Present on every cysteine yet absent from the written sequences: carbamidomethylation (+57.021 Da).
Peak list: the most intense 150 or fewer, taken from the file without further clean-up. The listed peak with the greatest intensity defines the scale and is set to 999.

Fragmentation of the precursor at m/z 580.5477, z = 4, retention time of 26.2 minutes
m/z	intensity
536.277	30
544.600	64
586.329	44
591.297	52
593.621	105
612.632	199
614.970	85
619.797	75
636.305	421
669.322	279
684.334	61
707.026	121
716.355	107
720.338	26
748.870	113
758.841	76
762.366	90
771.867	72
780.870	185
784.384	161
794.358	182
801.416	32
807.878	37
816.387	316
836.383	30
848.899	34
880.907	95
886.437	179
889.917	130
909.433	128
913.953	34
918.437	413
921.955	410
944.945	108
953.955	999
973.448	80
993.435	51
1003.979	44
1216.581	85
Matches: {"SIIVAGFAESKKDHGNEM[Oxidation]IEK": "99%"}
Chemical formula: C100H163N27O34S | Calculated monoisotopic mass: 2318.1576 Da | Share of listed intensity explained: 82% | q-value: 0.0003 | Protein match: Peptidyl-prolyl cis-trans isomerase CYP38, chloroplastic (CYP38, Q9SSA5) | Protein positions: 159-179 | Species: Arabidopsis thaliana | Precursor neutral mass: 2318.162 Da | Residues the ladder does not order: S1-I2, S10-K11, K12-D13, G15-E17, M18-K21
Peaks accounted for:
* 536.277 = y(4)+
* 544.600 = y(14)+++
* 593.621 = y(15)+++
* 612.632 = y(16)+++
* 636.305 = y(17)+++
* 669.322 = y(18)+++
* 707.026 = y(19)+++
* 716.355 = y(12)++
* 748.870 = y(13)-CH4SO++
* 771.867 = y(13)-H2O++
* 780.870 = y(13)++
* 807.878 = y(14)-NH3++
* 816.387 = y(14)++
* 836.383 = y(7)+
* 880.907 = y(15)-H2O++
* 886.437 = y(16)-CH4SO++
* 889.917 = y(15)++
* 909.433 = y(16)-H2O++
* 918.437 = y(16)++
* 921.955 = y(17)-CH4SO++
* 944.945 = y(17)-H2O++
* 953.955 = y(17)++
* 973.448 = y(8)+
* 1216.581 = y(10)+

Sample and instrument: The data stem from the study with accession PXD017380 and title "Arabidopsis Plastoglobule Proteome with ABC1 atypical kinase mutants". Organism: Arabidopsis thaliana. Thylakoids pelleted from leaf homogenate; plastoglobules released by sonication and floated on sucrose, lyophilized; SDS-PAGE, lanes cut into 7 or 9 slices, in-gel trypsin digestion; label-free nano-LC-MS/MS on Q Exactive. The sample: strain: Col-0; time: 2.5 weeks growth; medium: soil, 16 hour photoperiod. The proteins had been digested by trypsin. The data come from Q Exactive.